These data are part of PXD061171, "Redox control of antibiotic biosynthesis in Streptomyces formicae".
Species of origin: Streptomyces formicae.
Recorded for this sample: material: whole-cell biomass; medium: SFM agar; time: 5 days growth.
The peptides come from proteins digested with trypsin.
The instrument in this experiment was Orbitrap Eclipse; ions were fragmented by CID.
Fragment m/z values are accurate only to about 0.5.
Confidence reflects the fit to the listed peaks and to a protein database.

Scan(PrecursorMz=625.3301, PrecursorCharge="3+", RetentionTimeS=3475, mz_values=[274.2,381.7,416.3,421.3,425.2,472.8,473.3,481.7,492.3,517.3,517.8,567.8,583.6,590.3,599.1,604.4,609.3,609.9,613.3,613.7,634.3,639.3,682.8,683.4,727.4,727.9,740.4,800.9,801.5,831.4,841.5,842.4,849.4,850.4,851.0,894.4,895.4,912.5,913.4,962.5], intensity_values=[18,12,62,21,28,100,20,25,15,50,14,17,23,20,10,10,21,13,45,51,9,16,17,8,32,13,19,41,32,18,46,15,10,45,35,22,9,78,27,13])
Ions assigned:
  274.2 y2 +VR
  492.3 y4 +AF
  639.3 y5 +M(+15.99)
  740.4 y6 +T
  841.5 y7 +T
  912.5 y8 +A
  634.3 b4
  849.4 b6 +QS
  962.5 b7 +I
  481.7 b7^2
  517.3 b8^2 +A
  567.8 b9^2 +T
  727.4 b12^2 +TM(+15.99)A
  800.9 b13^2 +F
  850.4 b14^2 +V
  894.4 y8-H2O
  831.4 b6-H2O
  472.8 b7-H2O^2
  609.3 b10-H2O^2
  682.8 b11-H2O^2
  842.4 y7 13C
  895.4 y8-H2O 13C
  913.4 y8 13C
Proposed peptides:
#1 (+304.21)-GSGQQSIATTM(+15.99)AFVR: 0.99
PTMs: a TMTpro tag on the N-terminus and oxidation on M11
Molecular formula: C73[13C]7H133N21[15N]2O26S
Theoretical neutral mass: 1872.9688 Da
Share of listed intensity explained: 62%
Cleavages seen: 10 of 14
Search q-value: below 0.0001
Order not shown by the fragments: G1-Q4, Q5-S6